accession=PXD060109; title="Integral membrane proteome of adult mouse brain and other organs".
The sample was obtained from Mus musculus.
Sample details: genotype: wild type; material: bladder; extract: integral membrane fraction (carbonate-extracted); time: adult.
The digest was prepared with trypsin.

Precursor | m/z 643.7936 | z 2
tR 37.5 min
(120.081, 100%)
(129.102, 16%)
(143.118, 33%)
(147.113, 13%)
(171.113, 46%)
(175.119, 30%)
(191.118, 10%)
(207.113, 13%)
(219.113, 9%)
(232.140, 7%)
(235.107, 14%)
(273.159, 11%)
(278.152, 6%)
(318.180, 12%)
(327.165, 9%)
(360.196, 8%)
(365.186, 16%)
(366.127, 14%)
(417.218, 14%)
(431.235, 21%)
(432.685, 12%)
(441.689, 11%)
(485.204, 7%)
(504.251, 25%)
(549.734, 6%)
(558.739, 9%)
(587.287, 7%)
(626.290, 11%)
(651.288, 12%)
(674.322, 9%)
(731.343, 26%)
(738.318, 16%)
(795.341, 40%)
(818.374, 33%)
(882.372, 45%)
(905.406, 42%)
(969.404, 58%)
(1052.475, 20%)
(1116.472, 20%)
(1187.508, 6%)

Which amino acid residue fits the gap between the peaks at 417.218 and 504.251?
Peak-to-peak difference 87.033; matches serine (S), residue mass 87.032.

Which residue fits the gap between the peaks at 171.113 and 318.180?
Observed difference: 147.067. Matching residue: phenylalanine (F). Residue mass: 147.068.

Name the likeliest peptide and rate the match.
- VAFSSGSM(ox)SGGAGR (0.99)

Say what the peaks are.
| m/z | ion |
|---|---|
| 120.081 | imm F |
| 969.404 | y11+ |
| 171.113 | b2+ |
| 882.372 | y10+ |
| 905.406 | y11-CH4SO+ |
| 795.341 | y9+ |
| 143.118 | a2+ |
| 818.374 | y10-CH4SO+ |
| 175.119 | y1+ |
| 731.343 | y9-CH4SO+ |
| 504.251 | y6+ |
| 1116.472 | y12+ |
| 1052.475 | y12-CH4SO+ |
| 738.318 | y8+ |
| 417.218 | y5+ |
| 235.107 | internal FS |
| 207.113 | internal FS-CO |
| 318.180 | b3+ |
| 651.288 | y7+ |
| 432.685 | y10-H2O++ |
| 441.689 | y10++ |
| 191.118 | internal AF-CO |
| 674.322 | y8-CH4SO+ |
| 219.113 | internal AF |
| 558.739 | y12++ |
| 360.196 | y4+ |
| 232.140 | y2+ |
| 485.204 | y11++ |
| 587.287 | y7-CH4SO+ |
| 549.734 | y12-H2O++ |
| 1187.508 | y13+ |

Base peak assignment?
You are looking at imm F at m/z 120.081, which corresponds to the immonium ion of phenylalanine.